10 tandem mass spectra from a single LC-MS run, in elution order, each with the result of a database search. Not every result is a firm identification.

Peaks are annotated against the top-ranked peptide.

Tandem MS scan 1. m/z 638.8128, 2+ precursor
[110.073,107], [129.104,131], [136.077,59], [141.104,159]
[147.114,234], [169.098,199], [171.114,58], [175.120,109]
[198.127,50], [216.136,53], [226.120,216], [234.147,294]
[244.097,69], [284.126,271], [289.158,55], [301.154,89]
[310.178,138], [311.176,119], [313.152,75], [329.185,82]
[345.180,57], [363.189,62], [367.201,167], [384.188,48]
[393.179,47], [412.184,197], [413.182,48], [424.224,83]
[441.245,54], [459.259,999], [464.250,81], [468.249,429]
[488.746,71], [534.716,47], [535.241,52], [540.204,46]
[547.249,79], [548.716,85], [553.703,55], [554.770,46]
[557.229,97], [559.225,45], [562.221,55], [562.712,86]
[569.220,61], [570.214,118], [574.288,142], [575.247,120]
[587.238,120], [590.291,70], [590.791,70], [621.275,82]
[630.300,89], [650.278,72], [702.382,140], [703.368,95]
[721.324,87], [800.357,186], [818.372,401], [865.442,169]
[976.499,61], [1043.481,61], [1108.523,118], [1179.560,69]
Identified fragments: 147.11 is y1 +K; 234.15 is y2 +S; 459.26 is y4 +PQ; 574.29 is y5 +D; 702.38 is y6 +K; 865.44 is y7 +Y; 1108.52 is y9 +DQ; 554.77 is y9^2+; 1179.56 is y10 +A; 590.29 is y10^2+; 169.10 is b2 +PA; 284.13 is b3 +D; 412.18 is b4 +Q; 575.25 is b5 +Y; 818.37 is b7 +KD; 1043.48 is b9 +PQ; 129.10 is y1-H2O; 216.14 is y2-H2O; 345.18 is y3-NH3; 441.25 is y4-H2O; 424.22 is y7-H2O^2+; 488.75 is y8-NH3^2+; 557.23 is b5-H2O; 800.36 is b7-H2O; 141.10 is a2; 384.19 is a4; 630.30 is parent-NH3^2+; 198.13 is int(PQ-CO); 226.12 is int(PQ); 313.15 is int(PQS); 136.08 is imm. Y; 590.79 is y10^2+ iso1
Top candidate: PADQYKDPQSK
ID confidence: 99%
Not ruled out: n/a
PTMs: none
Molecular formula: C55H85N15O20
Organism: Homo sapiens

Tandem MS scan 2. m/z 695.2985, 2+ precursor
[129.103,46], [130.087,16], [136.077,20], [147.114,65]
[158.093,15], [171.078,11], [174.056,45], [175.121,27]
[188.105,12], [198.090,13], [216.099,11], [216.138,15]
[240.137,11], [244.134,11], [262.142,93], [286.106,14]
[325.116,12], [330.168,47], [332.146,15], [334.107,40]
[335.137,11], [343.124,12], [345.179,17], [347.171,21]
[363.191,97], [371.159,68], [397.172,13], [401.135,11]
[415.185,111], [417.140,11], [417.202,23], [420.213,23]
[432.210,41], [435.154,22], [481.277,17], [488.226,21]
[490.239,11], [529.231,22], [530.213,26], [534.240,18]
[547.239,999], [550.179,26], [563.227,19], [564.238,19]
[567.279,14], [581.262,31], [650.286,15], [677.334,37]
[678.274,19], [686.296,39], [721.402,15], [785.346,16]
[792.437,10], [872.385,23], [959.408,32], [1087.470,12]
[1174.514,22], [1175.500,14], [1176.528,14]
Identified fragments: 175.12 is y1 +R; 785.35 is y7; 872.39 is y8 +S; 959.41 is y9 +S; 1087.47 is y11 +GA; 1174.51 is y12 +S; 216.10 is b2 +QS; 158.09 is y1-NH3; 198.09 is b2-H2O; 286.11 is b3-NH3; 343.12 is b4-NH3; 188.11 is a2; 686.30 is parent-H2O^2+
Top candidate: QSSGASSS(+27.99)SFSSSR
ID confidence: 5%
Not ruled out: QSSGASSSS(+27.99)FSSSR, probability 5%; QSSGASSSSFS(+27.99)SSR, probability 5%; QSSGASSSSFSS(+27.99)SR, probability 5%
The peaks do not settle the modification site.

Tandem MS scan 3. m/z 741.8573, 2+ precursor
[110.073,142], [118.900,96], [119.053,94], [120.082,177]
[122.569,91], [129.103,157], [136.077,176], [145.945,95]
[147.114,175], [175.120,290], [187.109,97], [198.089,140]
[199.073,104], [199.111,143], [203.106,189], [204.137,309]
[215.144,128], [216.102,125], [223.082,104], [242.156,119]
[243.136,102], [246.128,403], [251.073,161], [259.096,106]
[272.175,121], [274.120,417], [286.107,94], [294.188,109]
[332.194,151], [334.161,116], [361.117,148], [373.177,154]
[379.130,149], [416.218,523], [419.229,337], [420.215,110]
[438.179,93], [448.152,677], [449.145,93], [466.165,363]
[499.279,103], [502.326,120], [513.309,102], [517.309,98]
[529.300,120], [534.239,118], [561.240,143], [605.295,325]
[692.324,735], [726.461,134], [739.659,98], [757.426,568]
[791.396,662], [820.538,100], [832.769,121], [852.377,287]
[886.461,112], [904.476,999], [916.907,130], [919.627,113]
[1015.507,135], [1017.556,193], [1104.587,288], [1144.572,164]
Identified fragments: 147.11 is y1 +K; 204.14 is y2 +G; 332.19 is y4 +GA; 419.23 is y5 +S; 605.30 is y7 +GE; 904.48 is y10 +IVS; 1017.56 is y11 +I; 1104.59 is y12 +S; 251.07 is b2 +M(+31.99)S; 379.13 is b3 +Q; 466.17 is b4 +S; 692.32 is b6 +II; 791.40 is b7 +V; 129.10 is y1-H2O; 187.11 is y2-NH3; 886.46 is y10-H2O; 361.12 is b3-H2O; 448.15 is b4-H2O; 561.24 is b5-H2O; 416.22 is int(SQSI)
Top candidate: M(+31.99)SQSIIVSGESGAGK
ID confidence: 85%
Not ruled out: n/a
PTMs: dioxidation on M1
Molecular formula: C59H103N17O25S
Organism: Homo sapiens

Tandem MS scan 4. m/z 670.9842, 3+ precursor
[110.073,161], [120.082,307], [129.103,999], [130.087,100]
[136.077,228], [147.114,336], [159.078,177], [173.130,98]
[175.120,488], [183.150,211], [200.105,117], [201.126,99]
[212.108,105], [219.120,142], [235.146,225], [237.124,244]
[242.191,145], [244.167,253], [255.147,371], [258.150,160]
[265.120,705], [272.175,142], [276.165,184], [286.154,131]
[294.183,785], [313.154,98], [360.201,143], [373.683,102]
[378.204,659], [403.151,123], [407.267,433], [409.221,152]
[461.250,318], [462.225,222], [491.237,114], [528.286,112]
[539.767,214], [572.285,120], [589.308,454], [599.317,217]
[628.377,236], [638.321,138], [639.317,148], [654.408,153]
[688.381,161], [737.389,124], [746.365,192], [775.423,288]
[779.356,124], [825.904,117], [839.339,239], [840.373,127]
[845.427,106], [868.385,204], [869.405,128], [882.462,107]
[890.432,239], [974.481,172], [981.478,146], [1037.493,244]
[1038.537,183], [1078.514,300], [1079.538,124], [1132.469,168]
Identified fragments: 175.12 is y1 +R; 461.25 is y4 +SAQ; 589.31 is y5 +Q; 688.38 is y6 +V; 775.42 is y7 +S; 890.43 is y8 +D; 1037.49 is y9 +F; 528.29 is b5; 599.32 is b6 +A; 746.37 is b7 +M(+15.99); 373.68 is b7^2+; 845.43 is b8 +V; 974.48 is b9 +E; 286.15 is y2-NH3; 572.29 is y5-NH3; 120.08 is imm. F
Top candidate: KN(+0.98)GVQAM(+15.99)VEFDSVQSAQR
ID confidence: 90%
Not ruled out: n/a
PTMs: deamidation on N2 and oxidation on M7
Molecular formula: C83H135N25O31S
Organism: Homo sapiens

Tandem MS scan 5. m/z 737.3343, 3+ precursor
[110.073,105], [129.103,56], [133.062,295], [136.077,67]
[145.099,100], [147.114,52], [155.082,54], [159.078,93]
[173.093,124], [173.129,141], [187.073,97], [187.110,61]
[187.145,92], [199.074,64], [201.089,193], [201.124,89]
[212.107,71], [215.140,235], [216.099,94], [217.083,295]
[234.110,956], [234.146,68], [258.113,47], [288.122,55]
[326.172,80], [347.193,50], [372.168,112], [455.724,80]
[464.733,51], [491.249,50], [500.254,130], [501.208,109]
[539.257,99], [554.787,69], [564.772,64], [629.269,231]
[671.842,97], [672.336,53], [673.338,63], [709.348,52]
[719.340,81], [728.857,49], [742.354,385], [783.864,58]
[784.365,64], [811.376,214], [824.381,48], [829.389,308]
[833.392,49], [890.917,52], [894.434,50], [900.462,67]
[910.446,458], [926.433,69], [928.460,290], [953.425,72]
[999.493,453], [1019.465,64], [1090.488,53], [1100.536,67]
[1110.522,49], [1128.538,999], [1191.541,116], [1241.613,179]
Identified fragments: 147.11 is y1 +K; 234.15 is y2 +S; 539.26 is y5 +AAM(+31.99); 709.35 is y7 +AV; 824.38 is y8 +D; 953.43 is y9 +E; 1090.49 is y10 +H; 1191.54 is y11 +T; 719.34 is y13^2+ +FV; 783.86 is y14^2+ +E; 833.39 is y15^2+ +V; 890.92 is y16^2+ +D; 926.43 is y17^2+ +A; 173.09 is b2 +AT; 1019.47 is b10; 129.10 is y1-H2O; 155.08 is b2-H2O; 212.11 is b3-H2O; 145.10 is a2; 110.07 is imm. H; 784.37 is y14^2+ iso1
Top candidate: ATGEADVEFVTHEDAVAAM(+31.99)SK
ID confidence: 85%
Not ruled out: n/a
PTMs: dioxidation on M19
Molecular formula: C92H144N24O37S
Organism: Homo sapiens

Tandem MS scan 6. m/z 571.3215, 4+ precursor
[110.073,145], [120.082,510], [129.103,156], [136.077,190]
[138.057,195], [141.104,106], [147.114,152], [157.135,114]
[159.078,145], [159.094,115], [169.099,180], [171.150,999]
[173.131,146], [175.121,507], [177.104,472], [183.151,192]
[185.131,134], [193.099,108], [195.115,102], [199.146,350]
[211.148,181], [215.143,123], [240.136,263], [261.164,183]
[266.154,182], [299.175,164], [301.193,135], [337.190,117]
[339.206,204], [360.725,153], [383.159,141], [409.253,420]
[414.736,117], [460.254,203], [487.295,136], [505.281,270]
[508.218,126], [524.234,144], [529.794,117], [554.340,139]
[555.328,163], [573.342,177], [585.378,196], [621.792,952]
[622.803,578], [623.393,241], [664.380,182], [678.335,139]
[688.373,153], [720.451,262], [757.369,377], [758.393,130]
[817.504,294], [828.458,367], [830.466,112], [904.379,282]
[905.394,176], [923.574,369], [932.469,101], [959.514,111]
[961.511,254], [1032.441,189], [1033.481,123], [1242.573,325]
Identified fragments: 147.11 is y1 +K; 301.19 is y3 +PG; 215.14 is y4^2+ +K; 623.39 is y6 +PP; 720.45 is y7 +P; 360.73 is y7^2+; 817.50 is y8 +P; 409.25 is y8^2+; 664.38 is b6; 961.51 is b9 +PEA; 529.79 is b10^2+ +P; 830.47 is b17^2+; 129.10 is y1-H2O; 110.07 is imm. H
Top candidate: NSVLHLPEAPPAAPAPPPPKPGK
ID confidence: 90%
Not ruled out: n/a
PTMs: none
Molecular formula: C106H168N28O28
Organism: Homo sapiens
Cleavage: one end was not made by the enzyme

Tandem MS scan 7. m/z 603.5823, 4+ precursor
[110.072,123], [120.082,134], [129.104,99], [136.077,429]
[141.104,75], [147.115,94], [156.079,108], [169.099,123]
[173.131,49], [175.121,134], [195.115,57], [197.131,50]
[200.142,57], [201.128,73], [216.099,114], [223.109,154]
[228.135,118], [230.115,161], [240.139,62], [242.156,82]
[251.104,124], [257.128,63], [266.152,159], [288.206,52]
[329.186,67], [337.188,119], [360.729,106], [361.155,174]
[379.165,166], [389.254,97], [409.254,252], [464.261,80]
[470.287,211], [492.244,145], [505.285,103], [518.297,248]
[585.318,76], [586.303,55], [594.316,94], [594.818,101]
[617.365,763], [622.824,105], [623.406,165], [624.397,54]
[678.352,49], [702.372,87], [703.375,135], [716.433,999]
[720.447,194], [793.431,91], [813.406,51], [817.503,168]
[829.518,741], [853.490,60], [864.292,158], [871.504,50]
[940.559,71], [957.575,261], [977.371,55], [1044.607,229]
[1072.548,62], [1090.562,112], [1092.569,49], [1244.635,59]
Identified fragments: 147.12 is y1 +K; 720.45 is y7; 360.73 is y7^2+; 817.50 is y8 +P; 409.25 is y8^2+; 793.43 is b7; 1090.56 is b10 +PEA; 594.32 is b11^2+ +P; 678.35 is b13^2+ +PA; 129.10 is y1-H2O; 871.50 is y9-NH3; 1072.55 is b10-H2O; 585.32 is b11-H2O^2+; 216.10 is a2; 110.07 is imm. H; 594.82 is b11^2+ iso1
Top candidate: ENSVLHLPEAPPAAPAPPPPKPGK
ID confidence: 90%
Not ruled out: n/a
PTMs: none
Molecular formula: C111H175N29O31
Organism: Homo sapiens
Cleavage: one end was not made by the enzyme

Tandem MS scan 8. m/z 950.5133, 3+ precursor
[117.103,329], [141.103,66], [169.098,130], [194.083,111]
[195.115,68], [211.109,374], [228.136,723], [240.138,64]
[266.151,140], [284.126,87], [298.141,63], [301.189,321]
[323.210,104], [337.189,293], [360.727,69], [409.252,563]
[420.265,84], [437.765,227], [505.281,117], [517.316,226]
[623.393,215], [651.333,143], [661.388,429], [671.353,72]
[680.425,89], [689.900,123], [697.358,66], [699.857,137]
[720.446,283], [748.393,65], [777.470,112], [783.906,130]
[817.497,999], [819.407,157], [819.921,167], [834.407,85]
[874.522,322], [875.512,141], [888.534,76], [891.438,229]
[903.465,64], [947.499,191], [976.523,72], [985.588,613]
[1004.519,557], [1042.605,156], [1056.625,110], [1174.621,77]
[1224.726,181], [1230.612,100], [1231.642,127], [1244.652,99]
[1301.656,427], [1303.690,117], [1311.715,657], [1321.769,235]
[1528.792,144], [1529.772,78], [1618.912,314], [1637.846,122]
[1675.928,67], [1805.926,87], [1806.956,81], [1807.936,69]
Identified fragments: 301.19 is y3 +PGK; 623.39 is y6 +PPK; 720.45 is y7 +P; 360.73 is y7^2+; 817.50 is y8 +P; 409.25 is y8^2+; 888.53 is y9 +A; 985.59 is y10 +P; 1056.63 is y11 +A; 1224.73 is y13 +PA; 1321.77 is y14 +P; 661.39 is y14^2+; 1618.91 is y17 +PEA; 1311.72 is y26^2+; 228.14 is b2 +VQ; 1231.64 is b11; 1528.79 is b14 +PEA; 211.11 is b2-NH3; 141.10 is int(AP-CO); 169.10 is int(AP); 195.12 is int(PP); 266.15 is int(APP); 284.13 is int(PGE); 298.14 is int(PEA); 323.21 is int(PPK); 337.19 is int(APPA); 420.27 is int(PPPK); 505.28 is int(PPAAPA); 517.32 is int(PPPPK)
Top candidate: VQPGENSVLH(+57.02)LPEAPPAAPAPPPPKPGK
ID confidence: 15%
Not ruled out: VQPGE(+57.02)NSVLHLPEAPPAAPAPPPPKPGK, probability 15%; VQPGENSVLHLPE(+57.02)APPAAPAPPPPKPGK, probability 5%
The peaks do not settle the modification site.

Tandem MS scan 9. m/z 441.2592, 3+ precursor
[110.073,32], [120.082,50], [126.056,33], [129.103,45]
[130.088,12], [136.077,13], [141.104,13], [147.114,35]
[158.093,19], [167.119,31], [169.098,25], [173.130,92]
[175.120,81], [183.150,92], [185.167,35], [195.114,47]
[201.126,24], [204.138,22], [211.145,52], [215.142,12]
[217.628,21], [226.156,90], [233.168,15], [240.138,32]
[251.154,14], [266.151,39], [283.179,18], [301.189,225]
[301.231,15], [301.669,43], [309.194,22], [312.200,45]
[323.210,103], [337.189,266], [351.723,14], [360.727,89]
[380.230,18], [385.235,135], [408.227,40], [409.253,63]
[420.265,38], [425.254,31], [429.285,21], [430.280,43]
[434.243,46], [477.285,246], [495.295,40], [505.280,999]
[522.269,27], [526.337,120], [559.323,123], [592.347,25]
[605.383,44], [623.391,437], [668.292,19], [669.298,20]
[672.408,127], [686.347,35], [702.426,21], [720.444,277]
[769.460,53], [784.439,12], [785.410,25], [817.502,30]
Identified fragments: 147.11 is y1 +K; 204.14 is y2 +G; 301.19 is y3 +P; 429.29 is y4 +K; 526.34 is y5 +P; 623.39 is y6 +P; 312.20 is y6^2+; 720.44 is y7 +P; 360.73 is y7^2+; 817.50 is y8 +P; 409.25 is y8^2+; 195.11 is b2 +PP; 266.15 is b3 +A; 337.19 is b4 +A; 434.24 is b5 +P; 505.28 is b6 +A; 129.10 is y1-H2O; 130.09 is y1-NH3; 283.18 is y3-H2O; 167.12 is a2; 309.19 is a4; 477.29 is a6; 141.10 is int(PA-CO); 169.10 is int(PA); 226.16 is int(PK); 323.21 is int(PPK); 380.23 is int(PKPG); 408.23 is int(PAAPA); 420.27 is int(PPPK)
Top candidate: PPAAPAPPPPKPGK
ID confidence: 99%
Not ruled out: n/a
PTMs: none
Molecular formula: C63H100N16O15
Organism: Homo sapiens
Cleavage: one end was not made by the enzyme

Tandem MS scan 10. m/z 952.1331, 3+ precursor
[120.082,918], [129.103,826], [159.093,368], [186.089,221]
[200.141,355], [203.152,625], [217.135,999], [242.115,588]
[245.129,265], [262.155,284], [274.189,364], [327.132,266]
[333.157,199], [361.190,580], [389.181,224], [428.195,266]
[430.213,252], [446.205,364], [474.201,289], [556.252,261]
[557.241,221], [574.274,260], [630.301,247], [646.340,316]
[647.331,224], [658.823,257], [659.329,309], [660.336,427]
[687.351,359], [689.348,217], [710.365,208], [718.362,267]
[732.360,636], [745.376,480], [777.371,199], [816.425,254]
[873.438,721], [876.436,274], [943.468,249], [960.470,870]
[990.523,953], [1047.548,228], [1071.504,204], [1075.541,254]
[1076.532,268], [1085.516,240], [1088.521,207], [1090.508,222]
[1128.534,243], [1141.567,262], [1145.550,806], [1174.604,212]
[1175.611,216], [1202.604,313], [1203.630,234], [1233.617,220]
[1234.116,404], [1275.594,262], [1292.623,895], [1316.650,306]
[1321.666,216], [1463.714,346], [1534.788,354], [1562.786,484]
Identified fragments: 689.35 is y6; 1233.62 is y22^2+; 242.12 is b3 +SGP; 389.18 is b4 +F; 446.21 is b5 +G; 574.27 is b6 +Q; 687.35 is b7 +L; 990.52 is b9 +FR; 1202.60 is b11 +PD; 1316.65 is b12 +N; 658.82 is b12^2+; 1463.71 is b13 +F; 732.36 is b13^2+; 129.10 is y1-H2O; 200.14 is y2-H2O; 428.20 is b5-H2O; 556.25 is b6-H2O; 557.24 is b6-NH3; 361.19 is a4; 1174.60 is a11; 186.09 is int(GAG); 327.13 is int(PDN); 333.16 is int(FGQ); 430.21 is int(PFGQ); 474.20 is int(PDNF); 120.08 is imm. F; 159.09 is imm. W; 659.33 is b12^2+ iso1; 1175.61 is a11 iso1; 1234.12 is y22^2+ iso1
Top candidate: SGPFGQLFRPDNFIFGQT(+27.99)GAGNNWAK
ID confidence: 25%
Not ruled out: n/a

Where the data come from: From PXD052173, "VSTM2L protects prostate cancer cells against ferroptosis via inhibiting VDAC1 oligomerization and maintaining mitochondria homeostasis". The sample material stems from Homo sapiens. The study asks how VSTM2L regulates ferroptosis in prostate cancer cells through VDAC1. Flag-tagged VDAC1 or VSTM2L was immunoprecipitated from overexpressing LNCaP cells and co-precipitated proteins were identified by mass spectrometry. Enzymatic digestion was performed using trypsin. The mass spectrometer used was Q Exactive HF, with HCD as the fragmentation method.